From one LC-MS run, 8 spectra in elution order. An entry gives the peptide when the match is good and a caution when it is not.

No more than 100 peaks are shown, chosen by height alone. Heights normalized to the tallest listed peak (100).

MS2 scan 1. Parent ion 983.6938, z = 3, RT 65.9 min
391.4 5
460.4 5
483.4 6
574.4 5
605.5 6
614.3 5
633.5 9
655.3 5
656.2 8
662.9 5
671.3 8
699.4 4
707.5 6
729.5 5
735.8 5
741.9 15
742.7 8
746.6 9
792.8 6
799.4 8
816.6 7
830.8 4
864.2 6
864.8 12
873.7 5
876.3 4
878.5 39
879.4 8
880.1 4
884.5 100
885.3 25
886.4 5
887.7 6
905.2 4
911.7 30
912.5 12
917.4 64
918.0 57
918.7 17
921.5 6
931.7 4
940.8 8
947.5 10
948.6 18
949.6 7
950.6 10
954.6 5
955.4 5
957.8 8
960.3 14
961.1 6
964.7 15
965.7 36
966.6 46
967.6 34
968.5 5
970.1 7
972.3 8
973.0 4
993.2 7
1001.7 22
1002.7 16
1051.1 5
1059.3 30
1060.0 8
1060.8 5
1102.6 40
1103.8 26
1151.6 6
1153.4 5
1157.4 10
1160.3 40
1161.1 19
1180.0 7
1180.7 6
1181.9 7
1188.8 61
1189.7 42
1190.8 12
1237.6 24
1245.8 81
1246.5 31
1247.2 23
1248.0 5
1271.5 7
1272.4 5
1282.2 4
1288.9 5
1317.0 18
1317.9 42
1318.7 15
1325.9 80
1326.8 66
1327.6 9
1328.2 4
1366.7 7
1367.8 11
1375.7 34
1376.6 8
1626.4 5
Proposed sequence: SLVC[+57.0215]NGDSDC[+57.0215]DEDSADEDRC[+57.0215]E[+14.0157]DSER
Assignment confidence: very weak, 25%
Runners-up: SLVC[+57.0215]NGDSDC[+57.0215]DEDSADEDR[+14.0157]C[+57.0215]EDSER, very weak, 20%; SLVC[+57.0215]NGDSDC[+57.0215]DEDSADEDRC[+57.0215]EDSE[+14.0157]R, very weak, 15%; SLVC[+57.0215]NGDSDC[+57.0215]DEDSADEDRC[+57.0215]ED[+14.0157]SER, very weak, 15%; anything else, very weak, 25%
Marked peaks (top candidate):
mz,ion
965.7,y7
483.4,y7++
741.9,y12++
799.4,y13++
921.5,y15++
1001.7,y16++
1059.3,y17++
1102.6,y18++
1160.3,y19++
1188.8,y20++
1245.8,y21++
1325.9,y22++
917.4,y23+++
460.4,b4
574.4,b5
947.5,y7-H2O
614.3,b6-NH3

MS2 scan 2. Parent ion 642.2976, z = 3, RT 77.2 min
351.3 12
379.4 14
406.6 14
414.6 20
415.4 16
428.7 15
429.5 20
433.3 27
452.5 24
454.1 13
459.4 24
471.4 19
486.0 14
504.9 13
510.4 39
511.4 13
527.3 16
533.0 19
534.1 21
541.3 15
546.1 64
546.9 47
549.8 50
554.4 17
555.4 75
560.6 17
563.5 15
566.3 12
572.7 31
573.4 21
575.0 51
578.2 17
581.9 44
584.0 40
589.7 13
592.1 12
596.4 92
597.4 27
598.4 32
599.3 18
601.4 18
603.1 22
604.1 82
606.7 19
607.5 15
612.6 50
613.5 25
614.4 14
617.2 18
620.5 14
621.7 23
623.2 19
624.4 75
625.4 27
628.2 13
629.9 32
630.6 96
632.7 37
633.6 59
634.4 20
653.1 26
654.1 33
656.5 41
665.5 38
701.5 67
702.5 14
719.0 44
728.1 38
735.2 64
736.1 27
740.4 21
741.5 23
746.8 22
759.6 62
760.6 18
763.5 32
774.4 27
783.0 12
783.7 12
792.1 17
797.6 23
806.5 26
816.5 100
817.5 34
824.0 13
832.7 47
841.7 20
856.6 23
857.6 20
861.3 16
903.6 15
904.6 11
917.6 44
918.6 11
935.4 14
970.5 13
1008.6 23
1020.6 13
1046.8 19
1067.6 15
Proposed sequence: DKVQYEC[+71.0371]ATGYYTAGGK
Assignment confidence: moderate, 75%
Runners-up: anything else, very weak, 25%
Marked peaks:
mz,ion
433.3,y5
596.4,y6
759.6,y7
816.5,y8
917.6,y9
459.4,y9++
581.9,y11++
728.1,y13++
792.1,y14++
841.7,y15++
471.4,b4
634.4,b5
763.5,b6
1008.6,b8
504.9,b8++
555.4,b9++
584.0,b10++
665.5,b11++
797.6,b13++
597.4,y6 M+1
760.6,y7 M+1
817.5,y8 M+1
918.6,y9 M+1

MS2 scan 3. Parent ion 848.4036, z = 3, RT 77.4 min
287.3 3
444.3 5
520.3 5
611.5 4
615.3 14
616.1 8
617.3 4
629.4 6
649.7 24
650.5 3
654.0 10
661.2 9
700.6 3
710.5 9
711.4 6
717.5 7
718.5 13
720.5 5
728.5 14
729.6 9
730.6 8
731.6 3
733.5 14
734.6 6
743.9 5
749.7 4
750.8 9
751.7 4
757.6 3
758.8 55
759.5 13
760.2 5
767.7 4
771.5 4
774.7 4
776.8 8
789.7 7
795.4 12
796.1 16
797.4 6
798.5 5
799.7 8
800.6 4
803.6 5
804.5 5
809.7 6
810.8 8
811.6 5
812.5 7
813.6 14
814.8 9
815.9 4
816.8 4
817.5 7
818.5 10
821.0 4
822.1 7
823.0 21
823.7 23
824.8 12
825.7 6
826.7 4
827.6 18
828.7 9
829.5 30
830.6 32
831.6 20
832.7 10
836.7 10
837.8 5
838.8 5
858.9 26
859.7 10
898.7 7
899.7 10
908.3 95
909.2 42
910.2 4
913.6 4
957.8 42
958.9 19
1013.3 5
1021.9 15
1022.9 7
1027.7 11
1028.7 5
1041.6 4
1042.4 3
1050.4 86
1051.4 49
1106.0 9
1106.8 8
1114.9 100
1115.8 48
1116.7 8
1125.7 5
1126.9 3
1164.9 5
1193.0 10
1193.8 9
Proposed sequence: ASGVEGQVVAEGN[+0.9840]DGGGGAGRPSLGSEK
Assignment confidence: moderate, 75%
Runners-up: anything else, very weak, 25%
Marked peaks:
mz,ion
717.5,y7
615.3,y14++
758.8,y17++
823.7,y18++
858.9,y19++
908.3,y20++
957.8,y21++
1021.9,y22++
1050.4,y23++
1114.9,y24++
1164.9,y25++
796.1,y26+++
444.3,b5
629.4,b7
728.5,b8
827.6,b9
898.7,b10
1027.7,b11
899.7,y20-H2O++
710.5,b8-H2O
729.6,b8 M+1
828.7,b9 M+1
1028.7,b11 M+1

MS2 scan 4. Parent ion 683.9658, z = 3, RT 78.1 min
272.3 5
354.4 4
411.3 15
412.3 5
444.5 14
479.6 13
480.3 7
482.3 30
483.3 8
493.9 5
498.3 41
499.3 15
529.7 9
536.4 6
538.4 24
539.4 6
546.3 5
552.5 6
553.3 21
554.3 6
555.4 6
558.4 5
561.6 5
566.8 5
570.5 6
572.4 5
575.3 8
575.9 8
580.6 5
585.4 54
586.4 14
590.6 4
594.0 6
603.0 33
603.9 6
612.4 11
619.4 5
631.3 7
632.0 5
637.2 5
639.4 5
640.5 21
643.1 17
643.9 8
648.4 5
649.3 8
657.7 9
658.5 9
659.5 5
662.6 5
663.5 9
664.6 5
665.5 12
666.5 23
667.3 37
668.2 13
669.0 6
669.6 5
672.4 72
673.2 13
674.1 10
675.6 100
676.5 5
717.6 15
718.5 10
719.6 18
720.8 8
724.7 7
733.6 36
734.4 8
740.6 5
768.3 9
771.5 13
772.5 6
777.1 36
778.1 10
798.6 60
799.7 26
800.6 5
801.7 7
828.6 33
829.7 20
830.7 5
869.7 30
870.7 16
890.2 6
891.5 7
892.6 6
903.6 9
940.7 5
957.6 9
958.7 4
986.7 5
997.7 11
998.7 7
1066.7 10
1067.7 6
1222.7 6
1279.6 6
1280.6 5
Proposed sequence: QEEQTTC[+71.0371]TTEGWSPEPR
Assignment confidence: moderate, 70%
Runners-up: anything else, very weak, 30%
Marked peaks:
mz,ion
272.3,y2
498.3,y4
585.4,y5
771.5,y6
828.6,y7
957.6,y8
479.6,y8++
529.7,y9++
580.6,y10++
667.3,y11++
891.5,b7
1222.7,b10
1279.6,b11
640.5,b11++
733.6,b12++
777.1,b13++
890.2,b15++
480.3,y4-H2O
538.4,b9-H2O++
603.0,b10-H2O++
499.3,y4 M+1
586.4,y5 M+1
772.5,y6 M+1
829.7,y7 M+1
958.7,y8 M+1
1280.6,b11 M+1

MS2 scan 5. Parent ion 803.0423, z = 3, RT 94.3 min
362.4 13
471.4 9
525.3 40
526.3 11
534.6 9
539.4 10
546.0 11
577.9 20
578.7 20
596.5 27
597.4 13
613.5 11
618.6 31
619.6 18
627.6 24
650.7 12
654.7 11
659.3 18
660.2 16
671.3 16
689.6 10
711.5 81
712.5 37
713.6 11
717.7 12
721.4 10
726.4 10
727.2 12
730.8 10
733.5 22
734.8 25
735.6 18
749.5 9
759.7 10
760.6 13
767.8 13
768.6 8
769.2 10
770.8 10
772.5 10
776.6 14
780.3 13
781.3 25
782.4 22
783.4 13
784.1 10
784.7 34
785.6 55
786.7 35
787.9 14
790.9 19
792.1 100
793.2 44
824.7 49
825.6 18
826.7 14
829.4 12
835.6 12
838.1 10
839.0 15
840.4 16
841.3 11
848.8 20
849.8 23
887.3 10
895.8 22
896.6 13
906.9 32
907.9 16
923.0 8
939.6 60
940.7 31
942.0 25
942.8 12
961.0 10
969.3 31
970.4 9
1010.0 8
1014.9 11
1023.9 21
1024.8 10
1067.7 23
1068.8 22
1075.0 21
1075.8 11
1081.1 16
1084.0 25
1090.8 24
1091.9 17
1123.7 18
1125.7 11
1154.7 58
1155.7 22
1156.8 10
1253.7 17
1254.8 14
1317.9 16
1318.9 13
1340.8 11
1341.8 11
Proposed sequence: LKTQFN[+0.9840]NNEYSQDLDAYNTK
Assignment confidence: weak, 45%
Runners-up: LKTQFNNN[+0.9840]EYSQDLDAYNTK, weak, 40%; LKTQFNN[+0.9840]NEYSQDLDAYNTK, very weak, 10%
Protein match: Apolipoprotein B-100 (APOB, P04114) | Location: 1983-2002 | Species: Homo sapiens
Marked peaks (top candidate):
mz,ion
362.4,y3
525.3,y4
596.5,y5
711.5,y6
824.7,y7
939.6,y8
1067.7,y9
1154.7,y10
1317.9,y11
838.1,y14++
895.8,y15++
969.3,y16++
471.4,b4
618.6,b5
733.5,b6
1090.8,b9
546.0,b9++
1253.7,b10
627.6,b10++
1340.8,b11
671.3,b11++
906.9,b15++
1023.9,b17++
526.3,y4 M+1
597.4,y5 M+1
712.5,y6 M+1
825.6,y7 M+1
940.7,y8 M+1
1091.9,b9 M+1
1155.7,y10 M+1
1254.8,b10 M+1
1318.9,y11 M+1
1341.8,b11 M+1

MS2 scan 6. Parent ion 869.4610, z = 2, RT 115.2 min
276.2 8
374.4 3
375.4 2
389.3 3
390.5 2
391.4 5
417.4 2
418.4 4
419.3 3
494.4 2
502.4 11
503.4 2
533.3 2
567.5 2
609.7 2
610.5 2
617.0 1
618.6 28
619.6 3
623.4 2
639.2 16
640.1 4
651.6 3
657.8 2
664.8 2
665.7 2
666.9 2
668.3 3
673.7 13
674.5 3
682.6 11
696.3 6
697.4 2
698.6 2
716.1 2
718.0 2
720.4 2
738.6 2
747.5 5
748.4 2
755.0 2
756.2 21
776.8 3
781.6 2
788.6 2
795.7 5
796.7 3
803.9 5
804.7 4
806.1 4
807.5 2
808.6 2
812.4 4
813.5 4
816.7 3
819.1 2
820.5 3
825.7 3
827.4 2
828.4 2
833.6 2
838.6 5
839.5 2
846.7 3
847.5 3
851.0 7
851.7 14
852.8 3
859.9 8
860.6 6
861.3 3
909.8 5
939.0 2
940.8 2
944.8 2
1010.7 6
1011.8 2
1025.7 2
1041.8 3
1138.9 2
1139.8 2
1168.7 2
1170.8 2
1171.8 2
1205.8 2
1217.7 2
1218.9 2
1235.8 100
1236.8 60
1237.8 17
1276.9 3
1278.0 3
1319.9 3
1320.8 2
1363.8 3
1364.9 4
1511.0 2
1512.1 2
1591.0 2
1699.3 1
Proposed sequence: ILFQPQTNVYDSLAK selected as M+1
Assignment confidence: weak, 55%
Runners-up: ILFQPQ[+0.9840]TNVYDSLAK, very weak, 15%; ILFQ[+0.9840]PQTNVYDSLAK, very weak, 15%; anything else, very weak, 15%
Protein match: Protein transport protein Sec24D (SEC24D, O94855) | Location: 609-623 | Species: Homo sapiens
Marked peaks (top candidate):
mz,ion
418.4,y4
533.3,y5
696.3,y6
795.7,y7
909.8,y8
1010.7,y9
1235.8,y11
618.6,y11++
1363.8,y12
682.6,y12++
756.2,y13++
374.4,b3
502.4,b4
828.4,b7
1041.8,b9
1319.9,b11
1591.0,b14
1217.7,y11-H2O
673.7,y12-H2O++
503.4,b4 M+1
697.4,y6 M+1
796.7,y7 M+1
1011.8,y9 M+1
1218.9,y11-H2O M+1
1236.8,y11 M+1
1320.8,b11 M+1

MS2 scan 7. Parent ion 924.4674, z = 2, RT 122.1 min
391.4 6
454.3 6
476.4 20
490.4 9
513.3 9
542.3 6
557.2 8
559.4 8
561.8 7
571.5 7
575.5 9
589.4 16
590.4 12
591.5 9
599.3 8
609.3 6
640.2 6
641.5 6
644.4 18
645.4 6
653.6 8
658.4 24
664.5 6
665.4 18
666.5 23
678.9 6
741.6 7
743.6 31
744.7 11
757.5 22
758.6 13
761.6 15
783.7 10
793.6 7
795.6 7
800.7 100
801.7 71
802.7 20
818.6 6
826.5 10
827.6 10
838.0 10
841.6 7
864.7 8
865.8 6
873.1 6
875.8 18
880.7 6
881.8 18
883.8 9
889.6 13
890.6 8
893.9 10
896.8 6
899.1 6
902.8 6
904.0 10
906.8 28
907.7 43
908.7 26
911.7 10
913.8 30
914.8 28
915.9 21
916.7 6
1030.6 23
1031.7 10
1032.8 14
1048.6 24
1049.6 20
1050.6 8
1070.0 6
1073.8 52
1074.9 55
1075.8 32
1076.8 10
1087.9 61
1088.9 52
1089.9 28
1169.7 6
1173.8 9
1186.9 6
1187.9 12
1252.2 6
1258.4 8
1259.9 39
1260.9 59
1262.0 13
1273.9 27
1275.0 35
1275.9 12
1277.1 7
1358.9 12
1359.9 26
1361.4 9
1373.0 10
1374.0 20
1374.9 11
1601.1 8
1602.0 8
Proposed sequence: SC[+57.0215]EVVSVC[+71.0371]LPLNLDTK
Assignment confidence: moderate, 75%
Runners-up: anything else, very weak, 25%
Marked peaks:
mz,ion
800.7,y7
913.8,y8
1087.9,y9
1186.9,y10
1273.9,y11
1373.0,y12
575.5,b5
761.6,b7
1048.6,b9
783.7,y7-NH3
896.8,y8-NH3
1169.7,y10-NH3
644.4,b6-H2O
743.6,b7-H2O
1030.6,b9-H2O
476.4,b4 or y4
1601.1,y14 or b14
645.4,b6-H2O M+1
744.7,b7-H2O M+1
1031.7,b9-H2O M+1
1049.6,b9 M+1
1088.9,y9 M+1

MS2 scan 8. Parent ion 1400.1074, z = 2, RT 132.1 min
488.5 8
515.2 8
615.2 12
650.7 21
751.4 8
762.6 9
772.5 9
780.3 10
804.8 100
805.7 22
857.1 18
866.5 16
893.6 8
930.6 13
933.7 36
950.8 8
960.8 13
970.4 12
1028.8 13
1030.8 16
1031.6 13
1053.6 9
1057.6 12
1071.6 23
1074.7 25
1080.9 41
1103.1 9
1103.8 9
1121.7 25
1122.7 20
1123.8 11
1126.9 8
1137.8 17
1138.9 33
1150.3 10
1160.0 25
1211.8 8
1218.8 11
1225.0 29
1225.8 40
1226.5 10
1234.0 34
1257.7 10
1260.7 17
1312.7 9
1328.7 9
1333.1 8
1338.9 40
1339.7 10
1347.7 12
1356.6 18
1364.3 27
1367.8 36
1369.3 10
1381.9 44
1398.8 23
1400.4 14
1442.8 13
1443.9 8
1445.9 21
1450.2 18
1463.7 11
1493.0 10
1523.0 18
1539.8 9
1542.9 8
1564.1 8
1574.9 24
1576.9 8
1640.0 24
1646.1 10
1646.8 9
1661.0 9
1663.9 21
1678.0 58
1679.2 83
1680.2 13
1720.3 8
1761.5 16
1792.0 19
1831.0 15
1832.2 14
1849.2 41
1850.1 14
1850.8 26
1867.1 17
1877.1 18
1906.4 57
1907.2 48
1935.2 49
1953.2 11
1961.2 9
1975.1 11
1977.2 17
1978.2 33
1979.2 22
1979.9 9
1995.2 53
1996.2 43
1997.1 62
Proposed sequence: NMNC[+57.0215]IEMGGN[+0.9840]PLENSGFEPGAFDGLK
Assignment confidence: very weak, 20%
Runners-up: NMN[+0.9840]C[+57.0215]IEMGGNPLENSGFEPGAFDGLK, very weak, 20%; NMNC[+57.0215]IEMGGNPLEN[+0.9840]SGFEPGAFDGLK, very weak, 15%; N[+0.9840]MNC[+57.0215]IEMGGNPLENSGFEPGAFDGLK, very weak, 15%; anything else, very weak, 30%
Marked peaks (top candidate):
mz,ion
650.7,y6
804.8,y8
933.7,y9
1080.9,y10
1137.8,y11
1225.0,y12
1338.9,y13
1678.0,y16
1907.2,y19
762.6,b6
893.6,b7
950.8,b8
1867.1,b17
1211.8,y23-H2O++
1978.2,b18-H2O
805.7,y8 M+1
1339.7,y13 M+1
1979.2,b18-H2O M+1

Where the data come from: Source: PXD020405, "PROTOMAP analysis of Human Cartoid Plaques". Sample species: Homo sapiens. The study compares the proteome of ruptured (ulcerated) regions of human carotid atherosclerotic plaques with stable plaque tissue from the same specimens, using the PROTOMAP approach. 100 µg protein extract separated on 10% SDS-PAGE; each lane cut into 22 bands, in-gel trypsin digestion; label-free LC-MS/MS on LTQ or LTQ Orbitrap Velos. Recorded for this sample: material: carotid atherosclerotic plaque tissue; clinical group: carotid atherosclerosis; method: SDS-PAGE in-gel tryptic digest, label-free LC-MS/MS; fraction: gel band 6. enzyme=trypsin. The fragments were produced by CID. MS2 resolution: low (0.5 m/z tolerance).